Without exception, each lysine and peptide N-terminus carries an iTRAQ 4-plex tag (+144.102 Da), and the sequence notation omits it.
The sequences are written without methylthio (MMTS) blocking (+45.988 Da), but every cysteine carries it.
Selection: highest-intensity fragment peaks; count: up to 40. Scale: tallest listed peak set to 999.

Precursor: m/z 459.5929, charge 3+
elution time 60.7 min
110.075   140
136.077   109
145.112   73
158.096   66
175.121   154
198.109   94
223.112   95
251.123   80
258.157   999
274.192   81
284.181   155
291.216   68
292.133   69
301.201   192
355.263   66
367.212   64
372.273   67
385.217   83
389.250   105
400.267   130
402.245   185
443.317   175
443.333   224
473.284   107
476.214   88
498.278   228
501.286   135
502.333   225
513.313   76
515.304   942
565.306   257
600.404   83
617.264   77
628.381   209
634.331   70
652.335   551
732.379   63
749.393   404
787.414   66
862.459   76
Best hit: RVDIPSYQVR
ID confidence: 0.99
Close rivals: nothing close
Chemical formula: C58[13C]3H101N18[15N]O17; Mass error: -9.1 ppm; Cleavages seen: 7 of 9; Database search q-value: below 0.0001; Protein match: Small ribosomal subunit protein uS4 (rpsD, B5EM98); Observed mass: 1375.757 Da; Order not fixed by the main ion series: R1-D3
Peaks accounted for: imm. Y at 136.08 | y1 at 175.12 | b3(2+) at 258.16 | y2 at 274.19 | y3-17 at 385.22 | y3 at 402.25 | PSYQ internal at 476.21 | b3-17 at 498.28 | b3 at 515.30 | y4 at 565.31 | b4 at 628.38 | y5-18 at 634.33 | y5 at 652.34 | y6-17 at 732.38 | y6 at 749.39

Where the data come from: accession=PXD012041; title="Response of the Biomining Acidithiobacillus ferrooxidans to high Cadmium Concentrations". The sample derives from Acidithiobacillus ferrooxidans ATCC 53993. Sample conditions: strain: ATCC 53993; material: cells; itraq mix: control (114), adapted to 100 mM CdSO4 (115), 60 min shock in 75 mM CdSO4 (116). Peptides were generated by digestion with trypsin. Measured on TripleTOF 5600.